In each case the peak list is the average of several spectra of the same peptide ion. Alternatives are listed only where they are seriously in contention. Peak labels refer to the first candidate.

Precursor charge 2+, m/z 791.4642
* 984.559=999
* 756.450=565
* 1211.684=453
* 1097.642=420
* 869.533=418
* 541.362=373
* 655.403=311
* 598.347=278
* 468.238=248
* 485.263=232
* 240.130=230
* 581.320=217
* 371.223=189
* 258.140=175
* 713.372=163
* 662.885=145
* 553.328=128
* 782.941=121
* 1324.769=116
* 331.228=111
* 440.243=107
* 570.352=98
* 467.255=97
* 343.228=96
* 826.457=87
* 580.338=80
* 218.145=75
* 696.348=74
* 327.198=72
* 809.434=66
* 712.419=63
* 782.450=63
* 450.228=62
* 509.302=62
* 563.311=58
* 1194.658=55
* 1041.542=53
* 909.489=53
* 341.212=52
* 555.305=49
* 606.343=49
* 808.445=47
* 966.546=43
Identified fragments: 218.15 (y2 +AK), 331.23 (y3 +L), 541.36 (y5 +PL), 655.40 (y6 +N), 756.45 (y7 +T), 869.53 (y8 +L), 984.56 (y9 +D), 1097.64 (y10 +L), 1211.68 (y11 +N), 606.34 (y11++), 1324.77 (y12 +L), 662.89 (y12++), 712.42 (y13++ +V), 258.14 (b3 +ASV), 371.22 (b4 +L), 485.26 (b5 +N), 598.35 (b6 +L), 713.37 (b7 +D), 826.46 (b8 +L), 1041.54 (b10 +TN), 966.55 (y9-H2O), 1194.66 (y11-NH3), 240.13 (b3-H2O), 467.26 (b5-H2O), 468.24 (b5-NH3), 580.34 (b6-H2O), 581.32 (b6-NH3), 696.35 (b7-NH3), 808.45 (b8-H2O), 809.43 (b8-NH3), 909.49 (b9-H2O), 343.23 (a4), 570.35 (a6), 782.45 (precursor-H2O++), 782.94 (precursor-NH3++), 327.20 (VLN internal), 341.21 (LNL internal)
Proposed peptides:
1) ASVLNLDLTNPLLAK - 0.99
Calculated mass: 1580.9138 Da | Order taken from the database: A1-S2, P11-L12, A14-K15

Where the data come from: Source species: Zea mays. Fragmentation = CID.